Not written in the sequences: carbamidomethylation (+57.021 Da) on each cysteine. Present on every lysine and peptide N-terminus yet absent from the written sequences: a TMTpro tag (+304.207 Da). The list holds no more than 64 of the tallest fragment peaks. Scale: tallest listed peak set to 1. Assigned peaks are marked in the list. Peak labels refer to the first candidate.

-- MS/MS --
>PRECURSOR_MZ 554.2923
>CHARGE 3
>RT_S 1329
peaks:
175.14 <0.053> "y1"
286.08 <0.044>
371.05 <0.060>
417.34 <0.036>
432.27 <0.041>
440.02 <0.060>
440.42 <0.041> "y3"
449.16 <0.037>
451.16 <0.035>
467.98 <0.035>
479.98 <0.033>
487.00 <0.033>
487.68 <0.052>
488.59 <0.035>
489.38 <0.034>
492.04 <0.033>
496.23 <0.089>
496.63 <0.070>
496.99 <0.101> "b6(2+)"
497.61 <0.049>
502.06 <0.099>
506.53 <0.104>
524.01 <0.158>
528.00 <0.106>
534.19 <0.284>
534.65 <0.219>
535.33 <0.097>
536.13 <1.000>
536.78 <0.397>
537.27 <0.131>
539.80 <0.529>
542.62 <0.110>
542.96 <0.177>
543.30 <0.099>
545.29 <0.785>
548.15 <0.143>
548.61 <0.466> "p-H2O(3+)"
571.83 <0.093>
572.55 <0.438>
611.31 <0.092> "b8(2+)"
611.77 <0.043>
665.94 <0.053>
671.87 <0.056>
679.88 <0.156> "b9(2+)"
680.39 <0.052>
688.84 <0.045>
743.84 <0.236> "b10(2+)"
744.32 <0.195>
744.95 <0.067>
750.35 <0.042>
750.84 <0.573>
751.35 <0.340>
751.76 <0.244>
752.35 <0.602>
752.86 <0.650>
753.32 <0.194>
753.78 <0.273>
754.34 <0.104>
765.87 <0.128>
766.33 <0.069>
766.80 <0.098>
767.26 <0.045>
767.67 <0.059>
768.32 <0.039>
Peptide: RVTGNCTQHQR
Match confidence: probable
Alternative assignments: n/a
Theoretical neutral mass: 1659.8548 Da | Mass error: +0.2 ppm | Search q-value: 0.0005 | Protein match: Small ribosomal subunit protein bS18 (rpsR, A0A291QC60) | Position in protein: 46-56 | Neutral mass: 1659.855 Da | Residues whose order the peaks leave open: R1-C6, T7-Q8

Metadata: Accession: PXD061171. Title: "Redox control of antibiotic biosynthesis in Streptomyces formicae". Taxonomy: Streptomyces formicae. The sample: material: whole-cell biomass; medium: SFM agar; time: 5 days growth. Protease used: trypsin. Data were collected with CID fragmentation on Orbitrap Eclipse. Expect fragment mass errors of up to 0.5 m/z.